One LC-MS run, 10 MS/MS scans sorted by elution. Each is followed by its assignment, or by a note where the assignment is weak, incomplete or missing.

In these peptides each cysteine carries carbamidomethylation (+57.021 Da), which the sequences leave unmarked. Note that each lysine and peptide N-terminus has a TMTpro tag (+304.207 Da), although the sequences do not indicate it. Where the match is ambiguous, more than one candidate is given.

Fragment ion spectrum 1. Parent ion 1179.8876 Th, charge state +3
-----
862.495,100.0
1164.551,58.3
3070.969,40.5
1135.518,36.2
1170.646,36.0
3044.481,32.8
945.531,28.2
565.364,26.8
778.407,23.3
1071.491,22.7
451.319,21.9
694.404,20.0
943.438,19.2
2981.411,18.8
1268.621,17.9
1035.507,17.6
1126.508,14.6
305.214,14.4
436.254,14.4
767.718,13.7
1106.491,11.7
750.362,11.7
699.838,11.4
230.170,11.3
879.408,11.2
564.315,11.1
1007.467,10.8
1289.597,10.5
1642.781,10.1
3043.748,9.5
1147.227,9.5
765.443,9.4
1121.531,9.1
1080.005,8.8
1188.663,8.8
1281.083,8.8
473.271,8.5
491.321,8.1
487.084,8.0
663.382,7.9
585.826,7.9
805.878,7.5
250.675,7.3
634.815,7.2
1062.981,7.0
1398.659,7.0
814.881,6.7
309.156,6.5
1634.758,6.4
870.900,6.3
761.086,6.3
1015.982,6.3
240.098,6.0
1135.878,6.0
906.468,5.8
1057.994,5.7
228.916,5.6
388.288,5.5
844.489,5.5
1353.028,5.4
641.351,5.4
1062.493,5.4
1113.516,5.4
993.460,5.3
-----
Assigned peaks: 305.214 is whole tag | 436.254 is b1 | 451.319 is y1 | 473.271 is y6-H3PO4(2+) | 564.315 is b2 | 565.364 is y2 | 585.826 is y8-H3PO4(2+) | 634.815 is y8(2+) | 663.382 is b3 | 694.404 is y3 | 699.838 is b9(2+) | 750.362 is b10(2+) | 765.443 is y4 | 778.407 is b4 | 805.878 is b11-H2O(2+) | 814.881 is b11(2+) | 844.489 is y5-H2O | 862.495 is y5 | 879.408 is b12(2+) | 906.468 is b5 | 943.438 is b13(2+) | 945.531 is y6-H3PO4 | 1007.467 is b14(2+) | 1035.507 is b6 | 1062.493 is b15-H2O(2+) | 1062.981 is b15-NH3(2+) | 1071.491 is b15(2+) | 1126.508 is b16-H2O(2+) | 1135.518 is b16(2+) | 1147.227 is p-H3PO4(3+) | 1164.551 is b7 | 1170.646 is y8-H3PO4 | 1268.621 is y8 | 1289.597 is b19-H3PO4(2+) | 1398.659 is b9
What it could be:
  MQVDQEEPHTEEQQQQPQT[+79.9663]PAENK, firm, 99%
Calculated monoisotopic mass: 3536.6376 Da

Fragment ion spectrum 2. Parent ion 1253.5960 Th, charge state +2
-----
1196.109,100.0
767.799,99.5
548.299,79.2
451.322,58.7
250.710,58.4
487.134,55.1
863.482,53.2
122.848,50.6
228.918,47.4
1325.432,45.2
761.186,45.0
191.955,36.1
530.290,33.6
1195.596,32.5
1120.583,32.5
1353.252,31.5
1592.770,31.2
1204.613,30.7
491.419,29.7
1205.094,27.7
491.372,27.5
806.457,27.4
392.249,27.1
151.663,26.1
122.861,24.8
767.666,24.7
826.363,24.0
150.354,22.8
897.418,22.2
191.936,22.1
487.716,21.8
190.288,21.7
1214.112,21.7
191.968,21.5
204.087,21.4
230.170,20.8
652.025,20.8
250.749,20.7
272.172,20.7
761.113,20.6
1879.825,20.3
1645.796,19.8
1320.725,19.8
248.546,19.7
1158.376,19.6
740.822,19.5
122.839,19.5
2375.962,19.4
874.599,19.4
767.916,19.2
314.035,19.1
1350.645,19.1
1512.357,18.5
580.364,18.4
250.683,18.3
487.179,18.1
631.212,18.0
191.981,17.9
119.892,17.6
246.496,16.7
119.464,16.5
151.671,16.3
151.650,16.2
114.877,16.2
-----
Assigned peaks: 392.249 is b1 | 451.322 is y1 | 548.299 is b3-H3PO4 | 580.364 is y2 | 806.457 is y4 | 826.363 is b5-H2O | 863.482 is y5 | 1120.583 is y8 | 1204.613 is p-H3PO4(2+) | 1645.796 is y14-NH3
What it could be:
  SSS[+79.9663]PTAGPSTEGAEGPEEK, fair, 75%
  SS[+79.9663]SPTAGPSTEGAEGPEEK, speculative, 10%
Localization is not certain.

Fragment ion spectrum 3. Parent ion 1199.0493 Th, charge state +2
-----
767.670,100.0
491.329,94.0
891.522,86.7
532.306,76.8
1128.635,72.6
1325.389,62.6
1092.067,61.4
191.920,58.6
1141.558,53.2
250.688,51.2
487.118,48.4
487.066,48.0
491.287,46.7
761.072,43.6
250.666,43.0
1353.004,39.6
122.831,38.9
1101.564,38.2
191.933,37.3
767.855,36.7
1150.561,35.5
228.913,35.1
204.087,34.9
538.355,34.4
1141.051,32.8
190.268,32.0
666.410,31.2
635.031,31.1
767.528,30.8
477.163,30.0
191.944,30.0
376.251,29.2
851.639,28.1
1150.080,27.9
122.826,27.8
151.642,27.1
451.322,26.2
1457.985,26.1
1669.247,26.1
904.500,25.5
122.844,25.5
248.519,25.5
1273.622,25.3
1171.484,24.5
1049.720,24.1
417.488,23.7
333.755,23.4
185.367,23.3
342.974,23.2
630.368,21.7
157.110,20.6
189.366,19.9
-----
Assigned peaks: 376.251 is b1 | 451.322 is y1 | 532.306 is b3-H3PO4 | 538.355 is y2 | 666.410 is y3 | 891.522 is y5 | 1128.635 is y8-H3PO4 | 1171.484 is b8
What it could be:
  ASS[+79.9663]PEGEEPAS[+79.9663]PQQSK, fair, 80%
  AS[+79.9663]SPEGEEPAS[+79.9663]PQQSK, speculative, 10%
Localization is not certain.

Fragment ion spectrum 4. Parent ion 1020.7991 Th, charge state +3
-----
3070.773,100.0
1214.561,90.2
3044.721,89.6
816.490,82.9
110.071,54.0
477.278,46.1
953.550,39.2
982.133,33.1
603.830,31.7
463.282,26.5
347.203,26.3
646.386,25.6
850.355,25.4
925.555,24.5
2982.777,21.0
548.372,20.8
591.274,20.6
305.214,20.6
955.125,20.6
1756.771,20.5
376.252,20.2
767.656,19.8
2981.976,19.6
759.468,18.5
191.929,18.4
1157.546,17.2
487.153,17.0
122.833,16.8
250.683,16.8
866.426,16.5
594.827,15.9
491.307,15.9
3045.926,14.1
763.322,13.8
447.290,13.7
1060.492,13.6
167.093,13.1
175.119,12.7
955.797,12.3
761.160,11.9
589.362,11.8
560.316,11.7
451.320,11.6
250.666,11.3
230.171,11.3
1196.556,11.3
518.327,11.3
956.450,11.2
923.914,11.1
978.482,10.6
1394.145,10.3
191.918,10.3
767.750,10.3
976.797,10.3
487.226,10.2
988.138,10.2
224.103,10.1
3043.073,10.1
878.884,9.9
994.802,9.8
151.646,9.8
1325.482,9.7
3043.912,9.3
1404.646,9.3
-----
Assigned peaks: 110.071 is H immonium | 175.119 is y1 | 305.214 is whole tag | 347.203 is y3 | 376.252 is b1 | 447.290 is b2 | 477.278 is b8(2+) | 518.327 is b3 | 560.316 is b10-H3PO4(2+) | 589.362 is b4 | 591.274 is y5 | 603.830 is b11-H3PO4(2+) | 646.386 is b5 | 759.468 is b6 | 763.322 is y7 | 816.490 is b7 | 850.355 is y8 | 878.884 is y18(2+) | 923.914 is b17(2+) | 925.555 is a8 | 953.550 is b8 | 988.138 is p-H3PO4(3+) | 1060.492 is y10 | 1157.546 is y11 | 1196.556 is y12-H2O | 1214.561 is y12 | 1756.771 is y18
What it could be:
  AAAAGLGHPS[+79.9663]SPGGSEDGPPISGDEDTAR, tentative, 60%
  AAAAGLGHPSS[+79.9663]PGGSEDGPPISGDEDTAR, tentative, 40%
Localization is not certain.

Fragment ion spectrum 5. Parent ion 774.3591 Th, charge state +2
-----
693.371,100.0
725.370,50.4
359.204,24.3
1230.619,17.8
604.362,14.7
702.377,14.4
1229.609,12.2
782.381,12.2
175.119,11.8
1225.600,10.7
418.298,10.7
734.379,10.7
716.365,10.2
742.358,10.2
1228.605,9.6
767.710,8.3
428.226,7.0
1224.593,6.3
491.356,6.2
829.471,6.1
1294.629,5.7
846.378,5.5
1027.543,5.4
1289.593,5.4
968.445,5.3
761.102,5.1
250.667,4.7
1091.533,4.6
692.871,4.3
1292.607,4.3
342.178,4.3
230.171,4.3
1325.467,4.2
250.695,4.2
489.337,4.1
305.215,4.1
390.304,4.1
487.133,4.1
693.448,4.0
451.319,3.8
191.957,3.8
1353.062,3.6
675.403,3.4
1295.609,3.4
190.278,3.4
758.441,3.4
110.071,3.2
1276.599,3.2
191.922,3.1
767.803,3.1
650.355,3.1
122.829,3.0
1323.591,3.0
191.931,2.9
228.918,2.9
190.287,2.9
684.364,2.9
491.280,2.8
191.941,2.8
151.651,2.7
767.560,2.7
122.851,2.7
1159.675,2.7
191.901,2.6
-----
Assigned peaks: 175.119 is y1 | 305.215 is whole tag | 342.178 is y3-NH3 | 359.204 is y3 | 390.304 is a1 | 418.298 is b1 | 428.226 is y4-H3PO4 | 489.337 is b2 | 604.362 is b3 | 675.403 is b4 | 725.370 is p-H3PO4(2+) | 742.358 is p-CH4SO(2+) | 758.441 is b5-CH4SO | 829.471 is b6-CH4SO | 846.378 is y8-H3PO4 | 1091.533 is b8-H3PO4
What it could be:
  LADAM[+15.9949]AES[+79.9663]PSR, firm, 99%
Calculated monoisotopic mass: 1546.7023 Da

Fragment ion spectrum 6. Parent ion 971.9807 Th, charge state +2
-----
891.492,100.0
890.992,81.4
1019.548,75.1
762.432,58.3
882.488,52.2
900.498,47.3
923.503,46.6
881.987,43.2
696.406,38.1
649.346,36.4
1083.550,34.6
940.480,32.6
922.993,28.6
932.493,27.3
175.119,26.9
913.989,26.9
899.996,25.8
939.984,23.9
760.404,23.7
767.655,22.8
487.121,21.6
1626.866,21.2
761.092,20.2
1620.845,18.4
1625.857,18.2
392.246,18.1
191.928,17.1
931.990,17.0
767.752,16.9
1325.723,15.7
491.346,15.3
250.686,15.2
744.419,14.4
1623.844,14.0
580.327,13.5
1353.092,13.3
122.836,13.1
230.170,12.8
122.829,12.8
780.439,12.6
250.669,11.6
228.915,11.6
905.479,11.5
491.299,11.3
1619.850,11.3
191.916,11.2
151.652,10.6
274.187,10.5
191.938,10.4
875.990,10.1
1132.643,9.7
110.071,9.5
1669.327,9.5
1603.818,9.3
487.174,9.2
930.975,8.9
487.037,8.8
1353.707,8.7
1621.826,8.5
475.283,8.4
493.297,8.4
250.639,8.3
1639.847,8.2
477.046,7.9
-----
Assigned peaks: 175.119 is y1 | 274.187 is y2 | 392.246 is b1 | 475.283 is b2-H2O | 493.297 is b2 | 580.327 is b3 | 649.346 is b4-H3PO4 | 696.406 is y6-CH4SO | 760.404 is y6 | 762.432 is b5-H3PO4 | 922.993 is p-H3PO4(2+) | 939.984 is p-CH4SO(2+) | 940.480 is p-CH4SO(2+) M+1 | 1019.548 is y9-CH4SO | 1083.550 is y9 | 1132.643 is y10-CH4SO
What it could be:
  STSS[+79.9663]LPPEPM[+15.9949]EIVR, firm, 98%
Calculated monoisotopic mass: 1941.9443 Da

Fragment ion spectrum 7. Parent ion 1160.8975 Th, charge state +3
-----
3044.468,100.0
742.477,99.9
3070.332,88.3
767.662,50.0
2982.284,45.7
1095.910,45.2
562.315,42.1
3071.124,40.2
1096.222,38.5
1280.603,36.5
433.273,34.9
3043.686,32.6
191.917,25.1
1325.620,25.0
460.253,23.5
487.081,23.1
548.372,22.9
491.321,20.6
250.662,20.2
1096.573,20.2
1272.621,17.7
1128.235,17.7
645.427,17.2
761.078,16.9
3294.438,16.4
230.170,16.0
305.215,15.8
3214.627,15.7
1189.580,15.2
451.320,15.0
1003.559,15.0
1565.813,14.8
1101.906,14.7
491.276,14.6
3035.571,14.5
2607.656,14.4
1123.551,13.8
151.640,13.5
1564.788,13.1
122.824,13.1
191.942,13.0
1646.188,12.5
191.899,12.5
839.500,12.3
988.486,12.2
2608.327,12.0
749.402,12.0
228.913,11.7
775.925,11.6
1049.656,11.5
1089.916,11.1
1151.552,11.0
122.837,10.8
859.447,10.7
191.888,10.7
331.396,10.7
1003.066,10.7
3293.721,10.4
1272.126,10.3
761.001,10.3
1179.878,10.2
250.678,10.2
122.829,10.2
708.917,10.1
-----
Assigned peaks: 305.215 is whole tag | 433.273 is b1 | 451.320 is y1 | 548.372 is y2 | 562.315 is b2 | 645.427 is y3 | 708.917 is y11-H3PO4(2+) | 742.477 is y4 | 859.447 is b5 | 988.486 is b6 | 1123.551 is a7 | 1128.235 is p-H3PO4(3+) | 1151.552 is b7 | 1280.603 is b8
What it could be:
  QEPAEEYEPPES[+79.9663]PVPPARSPS[+79.9663]PPPK, tentative, 55%
  QEPAEEYEPPES[+79.9663]PVPPARS[+79.9663]PSPPPK, speculative, 30%
Localization is not certain.

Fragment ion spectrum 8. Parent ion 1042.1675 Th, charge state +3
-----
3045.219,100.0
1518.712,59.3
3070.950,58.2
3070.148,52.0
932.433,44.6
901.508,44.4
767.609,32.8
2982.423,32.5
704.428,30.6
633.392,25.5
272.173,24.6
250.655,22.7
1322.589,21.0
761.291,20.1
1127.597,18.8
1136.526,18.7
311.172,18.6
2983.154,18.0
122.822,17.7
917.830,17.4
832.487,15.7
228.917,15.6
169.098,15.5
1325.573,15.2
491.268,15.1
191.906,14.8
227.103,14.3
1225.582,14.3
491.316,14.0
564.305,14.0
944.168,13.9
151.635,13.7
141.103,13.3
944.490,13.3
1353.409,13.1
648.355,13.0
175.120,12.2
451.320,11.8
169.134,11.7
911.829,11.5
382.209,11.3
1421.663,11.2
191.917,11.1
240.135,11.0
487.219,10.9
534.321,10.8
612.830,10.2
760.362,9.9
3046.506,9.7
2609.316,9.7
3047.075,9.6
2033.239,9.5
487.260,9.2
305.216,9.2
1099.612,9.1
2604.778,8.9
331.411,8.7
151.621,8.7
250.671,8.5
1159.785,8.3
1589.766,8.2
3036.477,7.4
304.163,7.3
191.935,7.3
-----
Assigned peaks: 175.120 is y1 | 240.135 is internal PAA | 304.163 is y2 | 305.216 is whole tag | 311.172 is internal PAAA | 382.209 is internal PAAAA | 487.219 is y4-NH3 | 534.321 is b3 | 633.392 is b4 | 704.428 is b5 | 832.487 is b6 | 901.508 is b7-H3PO4 | 932.433 is y8 | 1127.597 is b9-H3PO4 | 1136.526 is y10 | 1225.582 is b9 | 1322.589 is y12 | 1421.663 is y13 | 1518.712 is y14
What it could be:
  ASAVAQS[+79.9663]PEPAAAAPVGEGFPETTEAER, firm, 99%
Calculated monoisotopic mass: 3123.4722 Da

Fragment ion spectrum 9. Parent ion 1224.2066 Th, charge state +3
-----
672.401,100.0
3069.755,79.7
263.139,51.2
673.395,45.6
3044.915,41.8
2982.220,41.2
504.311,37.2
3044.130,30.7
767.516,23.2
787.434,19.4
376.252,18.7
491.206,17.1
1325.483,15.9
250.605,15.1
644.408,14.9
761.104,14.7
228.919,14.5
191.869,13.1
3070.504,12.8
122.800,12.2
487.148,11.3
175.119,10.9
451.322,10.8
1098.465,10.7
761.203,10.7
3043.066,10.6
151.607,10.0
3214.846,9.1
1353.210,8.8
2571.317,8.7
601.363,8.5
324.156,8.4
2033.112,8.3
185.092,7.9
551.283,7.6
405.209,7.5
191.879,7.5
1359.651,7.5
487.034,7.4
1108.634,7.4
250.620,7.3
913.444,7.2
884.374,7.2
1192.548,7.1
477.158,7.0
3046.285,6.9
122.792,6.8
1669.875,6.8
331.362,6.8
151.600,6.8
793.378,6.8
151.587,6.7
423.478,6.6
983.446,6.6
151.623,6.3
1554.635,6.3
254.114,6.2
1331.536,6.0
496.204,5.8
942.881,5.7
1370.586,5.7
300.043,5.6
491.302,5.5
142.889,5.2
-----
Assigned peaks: 263.139 is y2 | 324.156 is internal PPE | 376.252 is b1 | 504.311 is b2 | 551.283 is internal PPELN | 601.363 is b3 | 644.408 is a4 | 672.401 is b4 | 884.374 is y7 | 1108.634 is b8 | 1554.635 is y14-NH3
What it could be:
  AQPAPPELNS[+79.9663]ESEDYSPSSSETVRSPNS[+79.9663]PF, speculative, 15%
  AQPAPPELNS[+79.9663]ESEDYSPSSSETVRS[+79.9663]PNSPF, speculative, 10%
  AQPAPPELNSESEDYS[+79.9663]PSSSETVRSPNS[+79.9663]PF, speculative, 10%
  AQPAPPELNSESEDYS[+79.9663]PSSSETVRS[+79.9663]PNSPF, speculative, 10%
Localization is not certain.

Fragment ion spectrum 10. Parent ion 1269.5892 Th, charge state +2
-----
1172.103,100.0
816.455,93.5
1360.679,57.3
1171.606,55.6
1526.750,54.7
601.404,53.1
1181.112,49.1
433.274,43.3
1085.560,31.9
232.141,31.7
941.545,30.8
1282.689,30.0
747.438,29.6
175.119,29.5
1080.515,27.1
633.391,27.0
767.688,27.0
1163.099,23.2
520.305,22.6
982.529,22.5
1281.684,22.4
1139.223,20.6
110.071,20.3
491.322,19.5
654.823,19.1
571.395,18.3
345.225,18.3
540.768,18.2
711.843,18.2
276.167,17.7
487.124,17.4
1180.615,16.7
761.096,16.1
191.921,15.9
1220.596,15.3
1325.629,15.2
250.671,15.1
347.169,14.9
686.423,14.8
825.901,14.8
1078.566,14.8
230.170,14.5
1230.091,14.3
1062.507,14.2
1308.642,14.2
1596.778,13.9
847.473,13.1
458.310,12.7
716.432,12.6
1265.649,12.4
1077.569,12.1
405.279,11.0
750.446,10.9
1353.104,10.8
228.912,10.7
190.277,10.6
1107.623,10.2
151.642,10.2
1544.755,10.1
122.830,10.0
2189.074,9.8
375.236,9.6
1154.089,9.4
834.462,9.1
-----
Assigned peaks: 175.119 is y1 | 276.167 is y2 | 375.236 is y3 | 405.279 is a1 | 433.274 is b1 | 520.305 is b2 | 601.404 is y5 | 633.391 is b3 | 716.432 is y6 | 747.438 is b4 | 816.455 is b5-H3PO4 | 847.473 is y7 | 1077.569 is y9 | 1078.566 is y9 M+1 | 1080.515 is b7-H3PO4 | 1220.596 is p-H3PO4(2+) | 1360.679 is y12 | 1526.750 is y14-H3PO4
What it could be:
  QSLNS[+79.9663]PS[+79.9663]PGETEMDLLVTR, firm, 99%
Calculated monoisotopic mass: 2537.1446 Da

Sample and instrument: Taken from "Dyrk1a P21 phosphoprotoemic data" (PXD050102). Biological source: Mus musculus. The sample: material: whole brain; time: postnatal day 21; extract: phosphopeptide immunoaffinity enrichment. Digestion was done with trypsin. Note that the data were acquired on Orbitrap Fusion with HCD fragmentation.